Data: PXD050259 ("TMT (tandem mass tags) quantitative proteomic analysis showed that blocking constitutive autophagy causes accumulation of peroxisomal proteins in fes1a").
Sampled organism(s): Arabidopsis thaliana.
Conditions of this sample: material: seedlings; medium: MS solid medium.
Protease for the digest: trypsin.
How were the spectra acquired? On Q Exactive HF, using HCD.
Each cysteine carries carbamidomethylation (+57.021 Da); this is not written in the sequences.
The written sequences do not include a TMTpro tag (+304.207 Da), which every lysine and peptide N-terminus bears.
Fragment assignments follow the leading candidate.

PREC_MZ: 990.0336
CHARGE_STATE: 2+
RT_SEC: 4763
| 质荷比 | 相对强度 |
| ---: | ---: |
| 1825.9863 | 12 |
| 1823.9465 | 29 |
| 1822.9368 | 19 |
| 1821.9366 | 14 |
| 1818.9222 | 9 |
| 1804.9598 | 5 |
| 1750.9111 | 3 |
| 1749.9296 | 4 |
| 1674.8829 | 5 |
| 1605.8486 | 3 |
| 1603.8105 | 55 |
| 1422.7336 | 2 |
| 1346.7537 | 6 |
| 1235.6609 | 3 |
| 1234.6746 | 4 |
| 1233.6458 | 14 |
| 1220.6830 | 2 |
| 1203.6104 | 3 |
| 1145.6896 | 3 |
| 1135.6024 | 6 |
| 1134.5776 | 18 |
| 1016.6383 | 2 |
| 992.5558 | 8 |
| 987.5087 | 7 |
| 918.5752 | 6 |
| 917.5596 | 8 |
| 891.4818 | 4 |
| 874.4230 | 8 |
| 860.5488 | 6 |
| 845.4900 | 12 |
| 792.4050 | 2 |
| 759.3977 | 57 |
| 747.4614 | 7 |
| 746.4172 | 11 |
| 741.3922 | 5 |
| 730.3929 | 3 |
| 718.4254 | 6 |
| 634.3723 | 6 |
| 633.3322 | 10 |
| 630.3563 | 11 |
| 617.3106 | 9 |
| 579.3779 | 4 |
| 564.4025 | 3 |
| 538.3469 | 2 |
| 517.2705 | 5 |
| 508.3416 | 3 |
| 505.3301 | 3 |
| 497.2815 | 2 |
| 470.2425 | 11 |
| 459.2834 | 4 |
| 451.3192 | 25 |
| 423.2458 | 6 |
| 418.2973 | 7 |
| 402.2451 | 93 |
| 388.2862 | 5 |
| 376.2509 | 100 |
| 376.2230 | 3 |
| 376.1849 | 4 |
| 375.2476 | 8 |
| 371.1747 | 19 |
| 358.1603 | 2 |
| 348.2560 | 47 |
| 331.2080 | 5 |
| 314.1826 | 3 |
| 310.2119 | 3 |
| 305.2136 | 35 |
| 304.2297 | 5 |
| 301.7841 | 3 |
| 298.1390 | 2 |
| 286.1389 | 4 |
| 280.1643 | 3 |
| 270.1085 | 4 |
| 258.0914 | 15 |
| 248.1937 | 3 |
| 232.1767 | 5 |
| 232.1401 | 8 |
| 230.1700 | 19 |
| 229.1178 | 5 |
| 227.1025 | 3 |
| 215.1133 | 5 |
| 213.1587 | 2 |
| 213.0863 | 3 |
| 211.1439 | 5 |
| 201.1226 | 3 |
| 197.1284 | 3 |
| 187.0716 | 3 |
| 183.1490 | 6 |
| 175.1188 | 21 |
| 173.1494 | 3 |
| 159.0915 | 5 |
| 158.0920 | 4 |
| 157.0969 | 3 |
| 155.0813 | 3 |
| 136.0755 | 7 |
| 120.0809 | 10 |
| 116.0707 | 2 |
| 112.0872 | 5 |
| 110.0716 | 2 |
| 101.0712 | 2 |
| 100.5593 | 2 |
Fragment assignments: 175.1188: y1 | 232.1401: y2 | 331.2080: y3 | 402.2451: y4 | 517.2705: y5 | 630.3563: y6 | 759.3977: y7 | 874.4230: y8 | 987.5087: y9 | 1134.5776: y10 | 1233.6458: y11 | 1603.8105: y14 | 376.2509: b1 | 633.3322: b3 | 746.4172: b4 | 845.4900: b5 | 992.5558: b6 | 1804.9598: b14 | 158.0920: y1-NH3 | 215.1133: y2-NH3 | 314.1826: y3-NH3 | 741.3922: y7-H2O | 348.2560: a1 | 718.4254: a4 | 157.0969: VG internal | 187.0716: DA internal | 201.1226: ID-CO internal | 213.1587: IV internal | 229.1178: ID internal | 258.0914: PC internal | 286.1389: DAV internal | 358.1603: IDE internal | 371.1747: PCI internal | 376.1849: FID internal | 470.2425: PCIV internal | 617.3106: PCIVF internal | 730.3929: PCIVFI internal | 112.0872: Imm-R-NH3 | 120.0809: Imm-F | 305.2136: whole tag
Candidates, best first:
* APCIVFIDEIDAVGR	very strong, 99%
Calculated monoisotopic mass: 1978.0518 Da; Mass error: +0.4 ppm; Share of listed intensity explained: 66%; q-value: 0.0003; Measured neutral mass: 1978.053 Da; Stretches of unproven order: P2-C3